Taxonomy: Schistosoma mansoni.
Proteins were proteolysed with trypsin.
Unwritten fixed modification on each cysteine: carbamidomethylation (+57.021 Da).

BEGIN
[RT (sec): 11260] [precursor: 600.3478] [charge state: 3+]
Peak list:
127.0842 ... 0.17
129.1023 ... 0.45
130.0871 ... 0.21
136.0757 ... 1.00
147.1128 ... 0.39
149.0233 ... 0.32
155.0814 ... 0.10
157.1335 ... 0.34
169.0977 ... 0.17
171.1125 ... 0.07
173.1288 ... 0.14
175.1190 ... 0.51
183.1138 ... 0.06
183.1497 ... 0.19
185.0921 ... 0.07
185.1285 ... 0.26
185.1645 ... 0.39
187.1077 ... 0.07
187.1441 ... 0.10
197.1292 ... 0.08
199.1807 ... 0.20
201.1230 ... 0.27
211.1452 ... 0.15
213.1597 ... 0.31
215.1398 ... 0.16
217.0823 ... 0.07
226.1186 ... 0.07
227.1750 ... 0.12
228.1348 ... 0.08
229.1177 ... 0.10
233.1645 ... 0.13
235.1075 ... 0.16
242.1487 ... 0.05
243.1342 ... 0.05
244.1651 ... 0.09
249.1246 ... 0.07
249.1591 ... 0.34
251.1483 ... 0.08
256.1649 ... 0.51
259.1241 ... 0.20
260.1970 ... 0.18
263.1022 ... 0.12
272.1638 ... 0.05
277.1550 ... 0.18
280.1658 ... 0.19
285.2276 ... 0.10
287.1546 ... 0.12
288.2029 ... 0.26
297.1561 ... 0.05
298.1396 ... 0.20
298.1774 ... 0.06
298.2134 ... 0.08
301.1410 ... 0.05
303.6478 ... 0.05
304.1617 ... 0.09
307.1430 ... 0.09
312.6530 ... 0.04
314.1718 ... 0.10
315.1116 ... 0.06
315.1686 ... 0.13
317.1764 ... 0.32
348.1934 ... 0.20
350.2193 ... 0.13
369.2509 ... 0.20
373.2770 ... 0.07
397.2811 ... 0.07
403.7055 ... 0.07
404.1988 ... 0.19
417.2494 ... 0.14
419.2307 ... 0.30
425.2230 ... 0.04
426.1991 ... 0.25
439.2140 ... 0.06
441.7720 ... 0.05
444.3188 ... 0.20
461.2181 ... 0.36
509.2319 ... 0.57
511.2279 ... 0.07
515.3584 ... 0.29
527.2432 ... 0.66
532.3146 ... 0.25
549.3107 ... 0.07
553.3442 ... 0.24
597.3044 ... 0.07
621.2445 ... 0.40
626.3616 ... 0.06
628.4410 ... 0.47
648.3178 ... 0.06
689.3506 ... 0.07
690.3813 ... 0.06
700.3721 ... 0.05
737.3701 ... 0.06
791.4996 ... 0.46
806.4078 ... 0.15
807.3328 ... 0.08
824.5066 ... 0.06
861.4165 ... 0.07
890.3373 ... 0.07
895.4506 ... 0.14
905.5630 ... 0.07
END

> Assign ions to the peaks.
ion	m/z
y1	147.1128
y2	260.1970
y3	373.2770
y3²⁺	187.1441
y4	444.3188
y5	515.3584
y6	628.4410
y7	791.4996
b2	169.0977
b3	298.1396
b4	426.1991
b5	527.2432
b9	895.4506
y1-H2O	129.1023
y1-NH3	130.0871
b5-H2O	509.2319
b8-H2O	806.4078
internal LAA	256.1649
internal PLS-H2O	280.1658
internal PLS	298.1774
internal ALI	298.2134
internal ALY	348.1934
internal LAAL	369.2509
internal YLAA	419.2307
Imm-Y	136.0757

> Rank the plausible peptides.
PAEQTPLSALYLAALIK
Assignment confidence: near certain

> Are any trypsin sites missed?
Missed sites: 0.

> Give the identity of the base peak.
The m/z 136.0757 peak is Imm-Y, meaning the immonium ion of tyrosine.